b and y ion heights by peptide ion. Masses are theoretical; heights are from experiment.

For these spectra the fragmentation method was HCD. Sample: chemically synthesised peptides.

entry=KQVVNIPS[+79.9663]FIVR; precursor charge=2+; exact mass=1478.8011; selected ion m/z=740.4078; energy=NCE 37
m/e	Int.	Ion
175.1190	100	y1
257.1608	98	b2
274.1874	35	y2
356.2292	91	b3
387.2714	16	y3
455.2976	44	b4
534.3398	37	y4
569.3406	21	b5
682.4246	49	b6
1025.5179	12	y8
1124.5864	9	y9
1223.6548	9	y10
$$$$

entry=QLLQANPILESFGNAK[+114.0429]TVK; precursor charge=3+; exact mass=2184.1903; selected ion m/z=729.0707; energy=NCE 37
m/e	Int.	Ion
147.1128	37	y1
242.1499	74	b2
246.1812	6	y2
347.2289	29	y3
355.2340	36	b3
483.2926	21	b4
554.3297	15	b5
589.3668	41	y4
660.4039	29	y5
668.3726	100	b6
765.4254	9	b7
774.4468	25	y6
831.4683	82	y7
978.5367	41	y8
1065.5687	59	y9
1194.6113	54	y10
1307.6954	44	y11
1517.8323	13	y13
$$$$

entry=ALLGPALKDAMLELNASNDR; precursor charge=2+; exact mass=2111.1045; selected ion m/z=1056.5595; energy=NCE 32
m/e	Int.	Ion
175.1190	70	y1
185.1284	55	b2
298.2125	8	b3
355.2340	21	b4
452.2867	19	b5
491.2209	25	y4
523.3239	79	b6
562.2579	32	y5
636.4079	25	b7
676.3009	41	y6
738.8592	22	y13²⁺
789.3849	57	y7
879.4462	74	y16²⁺
907.9569	92	y17²⁺
918.4276	53	y8
950.5670	7	b10
964.4990	63	y18²⁺
969.5037	7	b19²⁺
1031.5116	54	y9
1162.5521	36	y10
1194.6915	9	b12
1233.5892	61	y11
1348.6162	100	y12
1476.7111	83	y13
1589.7952	21	y14
$$$$

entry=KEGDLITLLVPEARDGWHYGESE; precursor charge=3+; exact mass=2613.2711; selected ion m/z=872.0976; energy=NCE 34
m/e	Int.	Ion
148.0604	24	y1
235.0925	63	y2
258.1448	33	b2
315.1663	14	b3
364.1351	6	y3
379.2082	14	b7²⁺
421.1565	8	y4
430.1932	63	b4
435.7502	8	b8²⁺
492.2922	8	b9²⁺
541.8264	4	b10²⁺
543.2773	47	b5
584.2198	39	y5
653.7760	27	y11²⁺
656.3614	59	b6
721.2787	37	y6
757.4091	51	b7
766.8237	100	y13²⁺
816.3578	24	y14²⁺
825.9567	4	b15²⁺
854.4674	8	b16²⁺
870.4931	84	b8
872.8999	8	y15²⁺
929.4420	10	y16²⁺
947.5071	16	b17²⁺
964.3795	8	y8
979.9658	12	y17²⁺
983.5771	53	b9
1016.0366	18	b18²⁺
1036.5078	8	y18²⁺
1079.4065	4	y9
1082.6456	20	b10
1097.5682	4	b19²⁺
1179.0741	4	y21²⁺
1306.5447	12	y11
1435.5873	2	y12
1532.6400	31	y13
$$$$

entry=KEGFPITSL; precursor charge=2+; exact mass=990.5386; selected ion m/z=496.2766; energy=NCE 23
m/e	Int.	Ion
132.1019	31	y1
219.1339	100	y2
258.1448	7	b2
280.1474	7	b5²⁺
315.1663	1	b3
320.1816	36	y3
336.6894	4	b6²⁺
387.2133	12	b7²⁺
430.7292	6	b8²⁺
433.2657	1	y4
462.2347	36	b4
530.3184	38	y5
559.2875	9	b5
672.3715	80	b6
677.3868	1	y6
734.4083	1	y7
773.4192	93	b7
860.4512	42	b8
$$$$

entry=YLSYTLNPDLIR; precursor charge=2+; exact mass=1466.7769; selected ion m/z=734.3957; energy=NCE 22
m/e	Int.	Ion
175.1190	8	y1
277.1547	58	b2
288.2030	4	y2
364.1867	26	b3
401.2871	5	y3
471.2744	3	y8²⁺
516.3140	2	y4
527.2500	4	b4
552.8060	5	y9²⁺
596.3220	22	y10²⁺
613.3668	70	y5
628.2977	12	b5
652.8641	7	y11²⁺
727.4097	65	y6
741.3818	8	b6
840.4938	45	y7
855.4247	12	b7
941.5414	63	y8
1104.6047	29	y9
1191.6368	100	y10
1293.6725	2	b11
1304.7208	2	y11
$$$$

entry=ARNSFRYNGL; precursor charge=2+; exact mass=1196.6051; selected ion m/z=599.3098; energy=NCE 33
m/e	Int.	Ion
132.1019	13	y1
189.1234	27	y2
228.1455	10	b2
342.1884	10	b3
366.6986	27	b6²⁺
429.2205	7	b4
505.2518	20	b8²⁺
533.7625	23	b9²⁺
563.7913	13	y9²⁺
576.2889	20	b5
769.3992	20	y6
856.4312	37	y7
970.4741	100	y8
$$$$

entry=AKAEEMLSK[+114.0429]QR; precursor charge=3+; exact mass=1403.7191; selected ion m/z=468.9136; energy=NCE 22
m/e	Int.	Ion
175.1190	5	y1
200.1394	11	b2
265.1345	1	b5²⁺
273.1613	5	y3²⁺
303.1775	25	y2
316.6774	31	y4²⁺
330.6547	4	b6²⁺
373.2194	13	y5²⁺
387.1967	8	b7²⁺
400.2191	2	b4
430.7128	7	b8²⁺
438.7396	6	y6²⁺
503.2609	3	y7²⁺
529.2617	19	b5
545.3154	26	y3
551.7817	6	b9²⁺
567.7822	3	y8²⁺
603.3008	35	y9²⁺
615.8110	3	b10²⁺
632.3475	100	y4
660.3021	69	b6
667.3483	3	y10²⁺
745.4315	23	y5
773.3862	20	b7
860.4182	4	b8
876.4720	3	y6
$$$$